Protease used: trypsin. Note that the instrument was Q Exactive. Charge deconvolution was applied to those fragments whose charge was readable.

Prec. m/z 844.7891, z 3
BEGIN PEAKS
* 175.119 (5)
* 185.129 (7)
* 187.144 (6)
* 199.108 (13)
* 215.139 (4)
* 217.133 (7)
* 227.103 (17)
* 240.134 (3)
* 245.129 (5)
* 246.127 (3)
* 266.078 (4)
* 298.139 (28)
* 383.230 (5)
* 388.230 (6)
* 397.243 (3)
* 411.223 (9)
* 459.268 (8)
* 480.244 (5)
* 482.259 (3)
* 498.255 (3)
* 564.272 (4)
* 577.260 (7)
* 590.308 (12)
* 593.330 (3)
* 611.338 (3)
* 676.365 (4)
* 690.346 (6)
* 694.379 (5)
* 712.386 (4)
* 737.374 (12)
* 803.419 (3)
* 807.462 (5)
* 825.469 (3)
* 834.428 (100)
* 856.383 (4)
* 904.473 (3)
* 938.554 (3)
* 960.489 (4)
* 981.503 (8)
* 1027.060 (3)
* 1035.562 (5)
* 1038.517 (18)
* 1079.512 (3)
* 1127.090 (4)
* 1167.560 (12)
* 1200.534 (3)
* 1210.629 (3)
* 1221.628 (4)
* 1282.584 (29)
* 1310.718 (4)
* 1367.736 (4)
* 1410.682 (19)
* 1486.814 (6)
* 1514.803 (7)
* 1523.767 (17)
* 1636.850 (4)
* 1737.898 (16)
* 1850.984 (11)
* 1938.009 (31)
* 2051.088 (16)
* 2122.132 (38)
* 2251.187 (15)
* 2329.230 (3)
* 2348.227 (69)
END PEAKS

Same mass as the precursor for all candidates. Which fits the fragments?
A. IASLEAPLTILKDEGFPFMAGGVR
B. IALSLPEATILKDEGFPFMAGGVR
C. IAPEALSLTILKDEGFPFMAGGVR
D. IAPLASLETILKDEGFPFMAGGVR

C, that is, IAPEALSLTILKDEGFPFMAGGVR.

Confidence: very strong
What each peak is:
- 175.119: y1
- 185.129: b2
- 187.144: internal LT-28
- 199.108: internal PE-28
- 215.139: internal LT
- 217.133: internal FP-28
- 227.103: internal PE
- 245.129: internal FP
- 298.139: internal APE
- 383.230: a4
- 388.230: y4
- 411.223: b4
- 459.268: y5
- 482.259: b5
- 498.255: internal PEALS
- 590.308: y6
- 611.338: internal PEALSL
- 737.374: y7
- 834.428: y8
- 981.503: y9
- 1038.517: y10
- 1167.560: y11
- 1282.584: y12
- 1410.682: y13
- 1523.767: y14
- 1636.850: y15
- 1737.898: y16
- 1850.984: y17
- 1938.009: y18
- 2051.088: y19
- 2122.132: y20
- 2251.187: y21
- 2348.227: y22